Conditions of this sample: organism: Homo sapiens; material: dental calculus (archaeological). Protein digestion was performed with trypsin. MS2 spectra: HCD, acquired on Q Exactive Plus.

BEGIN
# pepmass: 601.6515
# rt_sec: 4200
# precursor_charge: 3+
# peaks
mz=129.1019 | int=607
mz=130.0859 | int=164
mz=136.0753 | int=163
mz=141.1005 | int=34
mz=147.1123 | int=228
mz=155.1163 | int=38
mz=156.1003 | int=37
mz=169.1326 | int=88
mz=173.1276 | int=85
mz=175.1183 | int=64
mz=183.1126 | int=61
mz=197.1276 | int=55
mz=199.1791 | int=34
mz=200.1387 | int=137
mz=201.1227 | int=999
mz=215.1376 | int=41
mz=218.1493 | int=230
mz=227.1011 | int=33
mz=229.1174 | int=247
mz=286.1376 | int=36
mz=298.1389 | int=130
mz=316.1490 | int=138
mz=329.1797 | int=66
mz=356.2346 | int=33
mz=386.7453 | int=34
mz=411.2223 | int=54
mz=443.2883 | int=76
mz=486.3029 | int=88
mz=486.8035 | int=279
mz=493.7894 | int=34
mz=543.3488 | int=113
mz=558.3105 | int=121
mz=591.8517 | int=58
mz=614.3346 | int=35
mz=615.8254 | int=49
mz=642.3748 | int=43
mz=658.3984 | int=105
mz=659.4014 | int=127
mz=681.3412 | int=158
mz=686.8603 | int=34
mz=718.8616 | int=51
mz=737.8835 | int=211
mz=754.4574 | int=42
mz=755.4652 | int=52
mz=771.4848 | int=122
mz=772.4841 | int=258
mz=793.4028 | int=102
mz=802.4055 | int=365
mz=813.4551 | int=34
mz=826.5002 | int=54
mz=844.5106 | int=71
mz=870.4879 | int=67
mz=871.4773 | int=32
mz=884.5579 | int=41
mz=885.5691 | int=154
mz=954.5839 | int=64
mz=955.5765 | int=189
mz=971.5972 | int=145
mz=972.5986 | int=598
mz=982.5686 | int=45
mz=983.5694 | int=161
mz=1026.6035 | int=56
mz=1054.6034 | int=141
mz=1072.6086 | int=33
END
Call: AKEIMDELEIAQTRR
Posterior probability: 99%
Alternatives: none in contention
Share of listed intensity explained: 17% | Precursor neutral mass: 1801.933 Da | Residues whose order the peaks leave open: A1-K2, L8-R14
Ions assigned:
175.1183	y1
493.7894	y8^2
558.3105	y9^2
615.8254	y10^2
681.3412	y11^2
737.8835	y12^2
802.4055	y13^2
200.1387	b2
329.1797	b3
614.3346	y5-NH3
793.4028	y13-H2O^2
183.1126	b2-NH3